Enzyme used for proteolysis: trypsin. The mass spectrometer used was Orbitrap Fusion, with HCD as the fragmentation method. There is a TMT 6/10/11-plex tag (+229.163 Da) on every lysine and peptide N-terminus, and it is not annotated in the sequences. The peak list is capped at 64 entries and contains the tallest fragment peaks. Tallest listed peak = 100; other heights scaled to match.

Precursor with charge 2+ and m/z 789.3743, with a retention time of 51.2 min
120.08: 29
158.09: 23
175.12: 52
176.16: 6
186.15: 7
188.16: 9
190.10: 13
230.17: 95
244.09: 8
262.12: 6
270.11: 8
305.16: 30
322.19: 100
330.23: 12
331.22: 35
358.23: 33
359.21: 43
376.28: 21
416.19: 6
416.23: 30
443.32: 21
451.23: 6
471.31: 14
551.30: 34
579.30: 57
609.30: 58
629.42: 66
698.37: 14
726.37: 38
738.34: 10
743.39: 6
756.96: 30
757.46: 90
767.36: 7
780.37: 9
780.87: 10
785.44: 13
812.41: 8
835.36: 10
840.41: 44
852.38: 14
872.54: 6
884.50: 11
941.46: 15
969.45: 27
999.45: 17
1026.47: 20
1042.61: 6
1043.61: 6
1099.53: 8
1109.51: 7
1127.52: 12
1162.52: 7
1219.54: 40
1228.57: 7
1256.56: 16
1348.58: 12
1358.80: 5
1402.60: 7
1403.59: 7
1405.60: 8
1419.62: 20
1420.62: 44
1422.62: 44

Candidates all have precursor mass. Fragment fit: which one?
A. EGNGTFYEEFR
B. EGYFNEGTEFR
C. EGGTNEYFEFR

It's B: EGYFNEGTEFR.

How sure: confident, 99%
Explained peaks: {"y1": 175.12, "y2": 322.19, "y3": 451.23, "y5": 609.30, "y6": 738.34, "y7": 852.38, "y8": 999.45, "y9": 1162.52, "y10": 1219.54, "b1": 359.21, "b2": 416.23, "b3": 579.30, "b4": 726.37, "b5": 840.41, "b6": 969.45, "b7": 1026.47, "b8": 1127.52, "b9": 1256.56, "y1-NH3": 158.09, "y2-NH3": 305.16, "y7-NH3": 835.36, "b8-H2O": 1109.51, "a1": 331.22, "a3": 551.30, "a4": 698.37, "a5": 812.41, "a6": 941.46, "a8": 1099.53, "a9": 1228.57, "precursor-H2O^2": 780.37, "precursor-NH3^2": 780.87, "internal-NE": 244.09, "internal-FN": 262.12, "Imm-F": 120.08, "whole tag": 230.17}